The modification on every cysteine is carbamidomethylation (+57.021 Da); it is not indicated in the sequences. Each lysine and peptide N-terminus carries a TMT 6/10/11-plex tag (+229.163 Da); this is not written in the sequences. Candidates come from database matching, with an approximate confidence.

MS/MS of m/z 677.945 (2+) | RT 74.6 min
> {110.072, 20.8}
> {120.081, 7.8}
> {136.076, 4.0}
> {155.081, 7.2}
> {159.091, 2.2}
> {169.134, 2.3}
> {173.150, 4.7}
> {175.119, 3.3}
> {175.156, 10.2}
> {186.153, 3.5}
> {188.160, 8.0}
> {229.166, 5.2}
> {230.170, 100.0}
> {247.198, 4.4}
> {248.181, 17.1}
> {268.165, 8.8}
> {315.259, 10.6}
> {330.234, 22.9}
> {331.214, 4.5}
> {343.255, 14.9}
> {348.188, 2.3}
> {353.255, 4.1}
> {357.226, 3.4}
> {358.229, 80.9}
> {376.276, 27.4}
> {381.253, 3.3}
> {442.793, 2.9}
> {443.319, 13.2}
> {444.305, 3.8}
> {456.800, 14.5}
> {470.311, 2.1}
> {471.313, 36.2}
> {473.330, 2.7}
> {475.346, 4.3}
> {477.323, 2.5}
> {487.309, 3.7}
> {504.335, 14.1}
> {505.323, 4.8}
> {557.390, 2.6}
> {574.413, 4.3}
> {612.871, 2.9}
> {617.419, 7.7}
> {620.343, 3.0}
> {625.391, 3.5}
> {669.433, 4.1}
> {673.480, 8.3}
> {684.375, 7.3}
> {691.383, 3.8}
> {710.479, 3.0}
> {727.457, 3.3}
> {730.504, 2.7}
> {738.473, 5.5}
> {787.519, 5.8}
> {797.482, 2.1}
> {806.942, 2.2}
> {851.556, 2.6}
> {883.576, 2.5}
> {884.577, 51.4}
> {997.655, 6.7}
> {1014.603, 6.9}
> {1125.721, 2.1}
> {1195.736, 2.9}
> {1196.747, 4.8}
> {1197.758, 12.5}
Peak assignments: y1 +K at 376.276; y2 +Q at 504.335; y3 +I at 617.419; y4 +L at 730.504; y5 +G at 787.519; y6 +P at 884.577; y6^2 at 442.793; y7 +I at 997.655; b1 +Q at 358.229; b2 +I at 471.313; b4 +PG at 625.391; b5 +L at 738.473; b6 +I at 851.556; y2-NH3 at 487.309; a1 at 330.234; a2 at 443.319; a5 at 710.479; precursor-NH3^2 at 669.433; internal PG at 155.081; internal IPG at 268.165; internal IPGL at 381.253; whole tag at 230.170
Interpretation: QIPGLIQK
Assignment confidence: 99%
PTMs: only the fixed ones; Elemental formula: C57[13C]8H113N13[15N]2O15; Calculated monoisotopic mass: 1353.8750 Da; Share of listed intensity explained: 63%; Cleavages seen: 7 of 7; From protein: Extracellular matrix protein 1 (ECM1, A0ABI0P3X9); Protein positions: 471-478; Protein's organism: Bos taurus; Precursor neutral mass: 1353.875 Da

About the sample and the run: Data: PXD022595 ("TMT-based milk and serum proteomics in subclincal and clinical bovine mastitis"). Sample from Bos taurus. Sample conditions: material: serum. Proteins were digested with trypsin. These spectra were measured on Q Exactive.